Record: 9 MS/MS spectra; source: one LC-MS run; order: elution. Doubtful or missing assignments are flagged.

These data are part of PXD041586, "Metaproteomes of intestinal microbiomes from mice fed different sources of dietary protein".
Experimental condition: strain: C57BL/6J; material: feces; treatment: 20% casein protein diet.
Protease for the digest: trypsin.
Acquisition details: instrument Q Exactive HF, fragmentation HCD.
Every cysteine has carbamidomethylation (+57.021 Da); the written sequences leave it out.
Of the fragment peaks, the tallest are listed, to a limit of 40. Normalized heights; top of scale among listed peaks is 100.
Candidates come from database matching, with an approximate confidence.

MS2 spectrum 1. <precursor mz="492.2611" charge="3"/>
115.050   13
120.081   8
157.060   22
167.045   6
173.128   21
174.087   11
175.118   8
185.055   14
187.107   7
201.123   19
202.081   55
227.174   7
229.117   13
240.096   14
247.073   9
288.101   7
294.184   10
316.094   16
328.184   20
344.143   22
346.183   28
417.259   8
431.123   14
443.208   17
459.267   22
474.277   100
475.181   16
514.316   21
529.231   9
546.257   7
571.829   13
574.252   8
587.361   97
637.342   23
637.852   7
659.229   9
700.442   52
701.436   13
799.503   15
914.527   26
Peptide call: SNMDIDVILGGGRK (prob. 99%)
Fragment ions: 115.050 [internal-GG], 174.087 [a2], 185.055 [b2-NH3], 201.123 [internal-DI-CO], 202.081 [b2], 227.174 [internal-IL], 229.117 [internal-DI], 247.073 [internal-MD], 294.184 [y6++], 316.094 [b3-NH3], 328.184 [internal-IDV], 344.143 [internal-DID], 417.259 [y4], 431.123 [b4-NH3], 443.208 [internal-DIDV], 474.277 [y5], 475.181 [internal-MDID], 514.316 [y10++], 571.829 [y11++], 587.361 [y6], 637.342 [y12++], 659.229 [b6-NH3], 700.442 [y7], 799.503 [y8], 914.527 [y9]

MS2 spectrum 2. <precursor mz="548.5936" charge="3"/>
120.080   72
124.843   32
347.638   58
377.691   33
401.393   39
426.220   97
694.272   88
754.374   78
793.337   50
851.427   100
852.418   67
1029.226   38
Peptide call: TSCHAHVPPESFFK (prob. 60%)
Fragment ions: 120.080 [immonium F], 347.638 [b6++], 377.691 [y6++], 426.220 [y7++], 694.272 [b6], 754.374 [y6], 793.337 [b7], 851.427 [y7]

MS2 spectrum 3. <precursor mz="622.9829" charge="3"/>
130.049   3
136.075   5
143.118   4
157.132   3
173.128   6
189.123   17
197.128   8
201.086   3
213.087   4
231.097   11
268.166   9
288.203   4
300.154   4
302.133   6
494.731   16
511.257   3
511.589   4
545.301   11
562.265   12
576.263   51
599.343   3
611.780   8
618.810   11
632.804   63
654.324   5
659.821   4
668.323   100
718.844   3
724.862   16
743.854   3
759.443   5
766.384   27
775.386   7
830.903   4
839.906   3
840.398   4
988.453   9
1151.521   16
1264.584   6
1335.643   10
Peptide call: IDQGHHAGTAYLALTEAV (prob. 90%)
Fragment ions: 136.075 [immonium Y], 189.123 [y2], 201.086 [internal-EA], 213.087 [internal-TE-H2O], 231.097 [internal-TE], 300.154 [y3-H2O], 302.133 [internal-TEA], 494.731 [b10++], 576.263 [b11++], 632.804 [b12++], 668.323 [b13++], 724.862 [b14++], 766.384 [b15-H2O++], 775.386 [b15++], 830.903 [b16-H2O++], 839.906 [b16++], 988.453 [b10], 1151.521 [b11], 1264.584 [b12], 1335.643 [b13]

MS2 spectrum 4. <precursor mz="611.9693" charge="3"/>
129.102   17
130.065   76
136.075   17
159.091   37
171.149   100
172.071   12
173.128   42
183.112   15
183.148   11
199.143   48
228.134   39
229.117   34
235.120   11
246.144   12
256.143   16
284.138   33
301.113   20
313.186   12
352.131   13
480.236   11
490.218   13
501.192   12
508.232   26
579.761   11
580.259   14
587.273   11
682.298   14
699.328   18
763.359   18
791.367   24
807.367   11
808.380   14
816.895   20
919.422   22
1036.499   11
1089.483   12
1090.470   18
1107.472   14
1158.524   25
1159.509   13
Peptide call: VVNGEEAVPHSWPWQV (prob. 90%)
Fragment ions: 159.091 [immonium W], 171.149 [a2], 199.143 [b2], 228.134 [y2-H2O], 229.117 [y2-NH3], 246.144 [y2], 301.113 [internal-NGE], 313.186 [b3], 508.232 [internal-PHSW], 682.298 [b7-NH3], 699.328 [b7], 1036.499 [y8]

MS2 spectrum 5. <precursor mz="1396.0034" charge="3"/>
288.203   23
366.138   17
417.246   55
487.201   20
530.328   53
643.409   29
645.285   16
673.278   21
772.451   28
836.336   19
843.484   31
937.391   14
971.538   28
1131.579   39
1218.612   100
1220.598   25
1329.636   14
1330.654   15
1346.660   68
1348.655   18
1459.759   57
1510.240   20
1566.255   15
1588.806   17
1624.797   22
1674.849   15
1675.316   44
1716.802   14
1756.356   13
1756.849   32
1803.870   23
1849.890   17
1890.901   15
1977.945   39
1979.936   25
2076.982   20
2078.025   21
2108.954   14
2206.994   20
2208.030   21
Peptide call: EVEEWYTTQTEELN(deam)KQVVSSSEQLQSCQAEIIELR via the M+1 peak (prob. 75%); or EVEEWYTTQTEELNKQ(deam)VVSSSEQLQSCQAEIIELR via the M+1 peak (prob. 15%)
Fragment ions (best match): 288.203 [y2], 417.246 [y3], 487.201 [b4], 530.328 [y4], 643.409 [y5], 645.285 [a5], 673.278 [b5], 772.451 [y6], 836.336 [b6], 843.484 [y7], 937.391 [b7], 971.538 [y8], 1131.579 [y9], 1218.612 [y10], 1329.636 [y11-NH3], 1330.654 [y23++], 1346.660 [y11], 1459.759 [y12], 1510.240 [y26++], 1624.797 [y28++], 1675.316 [y29++], 1756.849 [y30++], 1803.870 [y15], 1849.890 [y31++], 1890.901 [y16], 1977.945 [y17], 2076.982 [y18], 2108.954 [b17], 2208.030 [b18]

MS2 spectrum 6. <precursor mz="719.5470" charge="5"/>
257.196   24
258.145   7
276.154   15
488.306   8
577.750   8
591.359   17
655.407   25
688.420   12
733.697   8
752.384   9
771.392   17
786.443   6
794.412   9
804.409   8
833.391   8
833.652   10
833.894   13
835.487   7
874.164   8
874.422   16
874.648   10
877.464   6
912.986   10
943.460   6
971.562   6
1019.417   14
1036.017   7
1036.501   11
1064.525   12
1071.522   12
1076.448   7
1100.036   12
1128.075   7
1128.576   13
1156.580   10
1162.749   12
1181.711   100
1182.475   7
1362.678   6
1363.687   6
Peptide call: VYDLHGSCSYILAQVCHPQPGDEDFTIVLEK via the M+3 peak (prob. 60%)
Fragment ions: 258.145 [y2-H2O], 276.154 [y2], 488.306 [y4], 794.412 [y14++], 833.391 [b22+++], 1019.417 [b9], 1182.475 [b10], 1362.678 [y12], 1363.687 [y12 iso1]

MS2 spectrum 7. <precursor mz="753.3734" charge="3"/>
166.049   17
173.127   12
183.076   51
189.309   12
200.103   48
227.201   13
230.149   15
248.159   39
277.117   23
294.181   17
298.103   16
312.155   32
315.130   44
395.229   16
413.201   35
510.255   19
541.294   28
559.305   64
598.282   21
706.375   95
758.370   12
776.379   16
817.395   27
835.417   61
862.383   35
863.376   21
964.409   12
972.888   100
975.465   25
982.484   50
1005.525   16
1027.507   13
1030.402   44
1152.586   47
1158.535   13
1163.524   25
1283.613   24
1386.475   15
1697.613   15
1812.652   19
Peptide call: AQDPSVTYLMGLFEPVDTKF (prob. 99%)
Fragment ions: 183.076 [b2-NH3], 200.103 [b2], 230.149 [internal-TK], 277.117 [internal-FE], 294.181 [y2], 298.103 [b3-NH3], 312.155 [internal-PVD], 315.130 [b3], 395.229 [y3], 413.201 [internal-PVDT], 510.255 [y4], 541.294 [internal-PVDTK], 598.282 [b6], 706.375 [y6], 817.395 [y7-H2O], 835.417 [y7], 862.383 [b8], 975.465 [b9], 982.484 [y8], 1152.586 [y10], 1163.524 [b11], 1283.613 [y11]

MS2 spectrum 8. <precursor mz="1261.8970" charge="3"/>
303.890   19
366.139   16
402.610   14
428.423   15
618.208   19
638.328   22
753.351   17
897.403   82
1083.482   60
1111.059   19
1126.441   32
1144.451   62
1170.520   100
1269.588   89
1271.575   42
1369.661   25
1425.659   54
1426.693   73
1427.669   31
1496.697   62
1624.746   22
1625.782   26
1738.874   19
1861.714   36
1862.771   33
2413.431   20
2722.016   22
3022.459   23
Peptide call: DACN(deam)GDSGGPLVCDINDVWIQAGVVSWGSDCALFK (prob. 90%)
Fragment ions: 638.328 [y5], 753.351 [y6], 897.403 [y8], 1083.482 [y9], 1126.441 [b12-H2O], 1144.451 [b12], 1170.520 [y10], 1269.588 [y11], 1425.659 [y13], 1426.693 [y25++], 1496.697 [y14], 1624.746 [y30-NH3++]

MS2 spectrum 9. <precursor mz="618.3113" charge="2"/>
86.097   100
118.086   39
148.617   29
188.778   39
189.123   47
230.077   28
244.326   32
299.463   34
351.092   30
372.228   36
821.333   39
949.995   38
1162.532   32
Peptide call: DGGEFDSLLLAV (prob. 90%)
Fragment ions: 86.097 [immonium L/I], 118.086 [y1], 189.123 [y2], 230.077 [b3], 821.333 [b8]